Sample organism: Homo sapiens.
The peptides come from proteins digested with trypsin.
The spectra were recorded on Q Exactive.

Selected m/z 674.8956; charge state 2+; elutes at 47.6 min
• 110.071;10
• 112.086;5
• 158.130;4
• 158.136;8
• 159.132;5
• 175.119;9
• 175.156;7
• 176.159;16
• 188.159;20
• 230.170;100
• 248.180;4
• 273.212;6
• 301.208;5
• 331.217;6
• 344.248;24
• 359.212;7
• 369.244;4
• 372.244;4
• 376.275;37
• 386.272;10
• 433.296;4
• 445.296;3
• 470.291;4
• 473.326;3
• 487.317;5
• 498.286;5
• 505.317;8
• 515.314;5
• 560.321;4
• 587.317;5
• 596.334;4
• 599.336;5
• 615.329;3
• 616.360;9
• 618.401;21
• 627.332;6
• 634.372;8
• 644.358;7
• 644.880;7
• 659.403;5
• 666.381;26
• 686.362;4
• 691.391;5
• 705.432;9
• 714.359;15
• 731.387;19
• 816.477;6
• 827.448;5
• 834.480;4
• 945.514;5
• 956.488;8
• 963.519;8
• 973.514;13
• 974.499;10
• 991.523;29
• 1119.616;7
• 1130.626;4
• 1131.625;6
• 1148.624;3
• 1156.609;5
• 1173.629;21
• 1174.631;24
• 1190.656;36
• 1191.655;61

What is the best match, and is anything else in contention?
(tmt)-REESLEK(tmt) - 0.99

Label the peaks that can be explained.
112.086 immonium R-NH3
230.170 tag ion
376.275 y1
386.272 b1
487.317 a2
498.286 b2-NH3
505.317 y2
515.314 b2
616.360 a3
618.401 y3
627.332 b3-NH3
644.358 b3
666.381 precursor-NH3^2
705.432 y4
714.359 b4-NH3
731.387 b4
827.448 b5-NH3
834.480 y5
945.514 y6-H2O
956.488 b6-NH3
963.519 y6
973.514 b6

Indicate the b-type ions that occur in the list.
b1, b2, b3, b4 and b6.

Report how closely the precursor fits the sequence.
We calculate m/z 674.8955, so the error is +0.2 ppm.